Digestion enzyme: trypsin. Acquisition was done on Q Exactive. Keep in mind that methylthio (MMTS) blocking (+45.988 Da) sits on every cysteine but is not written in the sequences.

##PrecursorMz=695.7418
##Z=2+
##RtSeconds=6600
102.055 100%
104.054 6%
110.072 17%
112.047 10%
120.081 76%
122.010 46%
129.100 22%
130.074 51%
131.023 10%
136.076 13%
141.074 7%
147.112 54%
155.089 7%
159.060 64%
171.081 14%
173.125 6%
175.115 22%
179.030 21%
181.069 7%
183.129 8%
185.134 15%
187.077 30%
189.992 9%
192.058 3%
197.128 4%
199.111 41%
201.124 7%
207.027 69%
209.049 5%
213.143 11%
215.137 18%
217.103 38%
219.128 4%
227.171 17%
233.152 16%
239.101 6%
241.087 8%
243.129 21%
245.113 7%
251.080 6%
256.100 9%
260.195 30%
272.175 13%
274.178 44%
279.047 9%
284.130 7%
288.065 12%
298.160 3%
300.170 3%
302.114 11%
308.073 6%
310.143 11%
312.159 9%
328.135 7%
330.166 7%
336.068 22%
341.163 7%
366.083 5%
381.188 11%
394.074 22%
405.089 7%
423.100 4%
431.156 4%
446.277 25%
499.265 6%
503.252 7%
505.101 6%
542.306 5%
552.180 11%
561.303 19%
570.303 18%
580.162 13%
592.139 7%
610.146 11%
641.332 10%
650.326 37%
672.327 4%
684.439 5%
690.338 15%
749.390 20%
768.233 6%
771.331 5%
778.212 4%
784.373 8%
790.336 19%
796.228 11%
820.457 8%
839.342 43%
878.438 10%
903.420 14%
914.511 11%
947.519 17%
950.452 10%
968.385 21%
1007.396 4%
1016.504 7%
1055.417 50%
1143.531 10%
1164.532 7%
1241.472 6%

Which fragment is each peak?
147.11 y1 +K
260.20 y2 +I
446.28 y3 +W
561.30 y4 +D
690.34 y5 +E
839.34 y6 +C
968.39 y7 +E
1055.42 y8 +S
1241.47 y10 +GE
207.03 b2 +CG
336.07 b3 +E
423.10 b4 +S
672.33 y5-H2O
405.09 b4-H2O
122.01 a1
179.03 a2
308.07 a3
394.07 internal CED
431.16 internal EDW
102.06 Imm-E

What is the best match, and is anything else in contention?
1) CGESECEDWIK: 99%

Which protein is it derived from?
Bifunctional glutamate/proline--tRNA ligase (EPRS, A0A3Q2TSP8), residues 1625 to 1635 (shared; other genes: 1).

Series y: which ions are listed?
y1, y2, y3, y4, y5, y6, y7, y8 and y10.

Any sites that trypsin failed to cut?
No missed sites.